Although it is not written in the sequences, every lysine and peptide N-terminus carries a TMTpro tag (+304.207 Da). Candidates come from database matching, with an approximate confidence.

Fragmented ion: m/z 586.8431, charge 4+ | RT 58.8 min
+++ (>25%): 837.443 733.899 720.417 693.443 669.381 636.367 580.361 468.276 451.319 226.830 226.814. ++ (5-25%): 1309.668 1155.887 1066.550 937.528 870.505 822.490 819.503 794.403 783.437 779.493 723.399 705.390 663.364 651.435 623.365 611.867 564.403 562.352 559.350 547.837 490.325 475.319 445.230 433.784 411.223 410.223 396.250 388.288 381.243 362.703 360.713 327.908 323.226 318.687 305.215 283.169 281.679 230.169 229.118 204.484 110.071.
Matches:
1. KELDQDEVQSLK, almost certain, 99%
Mods: only the fixed ones | Elemental formula: C84[13C]21H177N19[15N]6O33 | Calculated monoisotopic mass: 2343.3467 Da | Matched intensity: 33% | Taxon: Bdellovibrio bacteriovorus | Precursor neutral mass: 2343.343 Da | Residues the ladder does not order: K1-E2
Peaks accounted for: 451.319 [y1], 669.381 [b6^2+], 733.899 [b7^2+], 490.325 [b3^2+], 547.837 [b4^2+], 564.403 [y2], 651.435 [y3], 611.867 [b5^2+], 305.215 [tag ion], 381.243 [y4-H2O^2+], 783.437 [b8^2+], 433.784 [b2^2+], 779.493 [y4]
Likely also present: YPASNVEIEK [z=3] - 580.361 [y2], 636.367 [b3], 693.443 [y3], 723.399 [b4], 822.490 [y4], 837.443 [b5]

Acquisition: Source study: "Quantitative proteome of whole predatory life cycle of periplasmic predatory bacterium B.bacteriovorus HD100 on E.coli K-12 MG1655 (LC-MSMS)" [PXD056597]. In terms of species, the sample is from Bdellovibrio bacteriovorus HD100. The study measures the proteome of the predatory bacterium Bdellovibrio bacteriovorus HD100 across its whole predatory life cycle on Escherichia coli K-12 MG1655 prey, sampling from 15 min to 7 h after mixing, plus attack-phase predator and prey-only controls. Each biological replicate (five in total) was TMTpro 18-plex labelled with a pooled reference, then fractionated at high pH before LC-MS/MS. Sample conditions: strain: HD100 and K-12 MG1655; material: cell pellet; genotype: wild type; medium: Ca/HEPES buffer. Enzyme used for proteolysis: trypsin. Data were collected on Orbitrap Fusion Lumos.